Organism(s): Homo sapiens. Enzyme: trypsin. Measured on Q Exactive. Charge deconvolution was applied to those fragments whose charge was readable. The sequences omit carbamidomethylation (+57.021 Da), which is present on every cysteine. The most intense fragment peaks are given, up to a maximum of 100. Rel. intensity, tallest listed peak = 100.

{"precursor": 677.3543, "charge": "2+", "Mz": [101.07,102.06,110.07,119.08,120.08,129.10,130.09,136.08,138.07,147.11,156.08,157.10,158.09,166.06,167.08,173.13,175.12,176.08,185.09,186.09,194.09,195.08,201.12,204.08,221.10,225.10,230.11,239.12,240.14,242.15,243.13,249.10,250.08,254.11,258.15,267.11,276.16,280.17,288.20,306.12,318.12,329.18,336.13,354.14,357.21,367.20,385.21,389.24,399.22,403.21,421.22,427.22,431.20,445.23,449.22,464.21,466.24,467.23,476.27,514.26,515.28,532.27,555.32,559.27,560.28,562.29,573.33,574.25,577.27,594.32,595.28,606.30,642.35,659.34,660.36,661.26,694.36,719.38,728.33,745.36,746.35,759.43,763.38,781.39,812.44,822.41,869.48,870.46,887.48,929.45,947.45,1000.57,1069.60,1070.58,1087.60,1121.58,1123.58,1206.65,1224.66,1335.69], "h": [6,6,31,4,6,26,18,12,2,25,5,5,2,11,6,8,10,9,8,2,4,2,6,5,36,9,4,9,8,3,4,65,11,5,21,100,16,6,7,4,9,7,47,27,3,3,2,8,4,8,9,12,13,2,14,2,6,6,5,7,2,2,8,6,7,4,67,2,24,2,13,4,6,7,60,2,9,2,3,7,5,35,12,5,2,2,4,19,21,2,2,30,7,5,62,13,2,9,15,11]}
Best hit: EHSLQVSPSLEK [very strong]
Monoisotopic mass: 1352.6936 Da
Mass error: +0.3 ppm
Intensity explained: 75%
Backbone bonds with an ion: 11 of 11
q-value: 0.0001
Species: Homo sapiens
Measured neutral mass: 1352.694 Da
Residues the ladder does not order: none
Peak identities: 147.11 [y1]; 276.16 [y2]; 389.24 [y3]; 476.27 [y4]; 573.33 [y5]; 660.36 [y6]; 759.43 [y7]; 887.48 [y8]; 1000.57 [y9]; 1087.60 [y10]; 1224.66 [y11]; 267.11 [b2]; 354.14 [b3]; 467.23 [b4]; 595.28 [b5]; 694.36 [b6]; 781.39 [b7]; 129.10 [y1-H2O]; 130.09 [y1-NH3]; 258.15 [y2-H2O]; 555.32 [y5-H2O]; 642.35 [y6-H2O]; 869.48 [y8-H2O]; 870.46 [y8-NH3]; 1069.60 [y10-H2O]; 1070.58 [y10-NH3]; 1206.65 [y11-H2O]; 249.10 [b2-H2O]; 336.13 [b3-H2O]; 449.22 [b4-H2O]; 577.27 [b5-H2O]; 763.38 [b7-H2O]; 102.06 [a1]; 239.12 [a2]; 157.10 [internal-SP-CO]; 167.08 [internal-SP-H2O]; 173.13 [internal-SL-CO]; 185.09 [internal-SP]; 201.12 [internal-SL]; 225.10 [internal-HS]; 242.15 [internal-LQ]; 243.13 [internal-LE]; 329.18 [internal-SLQ]; 385.21 [internal-SPSL]; 427.22 [internal-PSLE]; 466.24 [internal-HSLQ]; 101.07 [imm. Q]; 110.07 [imm. H]